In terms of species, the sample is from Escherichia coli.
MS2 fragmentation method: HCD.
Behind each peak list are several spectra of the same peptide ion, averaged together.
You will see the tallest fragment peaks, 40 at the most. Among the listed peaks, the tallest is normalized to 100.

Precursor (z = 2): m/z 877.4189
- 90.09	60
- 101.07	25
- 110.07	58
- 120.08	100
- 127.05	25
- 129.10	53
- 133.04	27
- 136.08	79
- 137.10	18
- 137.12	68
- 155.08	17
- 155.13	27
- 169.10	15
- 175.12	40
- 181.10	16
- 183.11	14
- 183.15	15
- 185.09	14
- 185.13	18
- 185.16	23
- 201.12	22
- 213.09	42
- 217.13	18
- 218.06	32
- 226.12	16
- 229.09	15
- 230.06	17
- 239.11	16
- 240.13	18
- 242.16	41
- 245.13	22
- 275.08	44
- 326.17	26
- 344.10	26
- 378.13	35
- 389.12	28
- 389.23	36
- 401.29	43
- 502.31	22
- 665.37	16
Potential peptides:
1. C(cam)GGNLGTDGSVAYLFSK(+8)	99%
Formula: C69[13C]6H116N18[15N]2O26S | Calculated monoisotopic mass: 1752.8232 Da | Backbone bonds with an ion: 8 of 16 | Source protein: Probable transcriptional regulatory protein YebC (yebC, P0A8A0) | Order taken from the database: C1-G2, L5-A12
Explained peaks: imm F (120.08) | a1 (133.04) | imm Y (136.08) | y1-18 (137.12) | y1 (155.13) | b2 (218.06) | int GGN (229.09) | y2 (242.16) | b3 (275.08) | b4 (389.12) | y3 (389.23) | y4 (502.31) | y5 (665.37)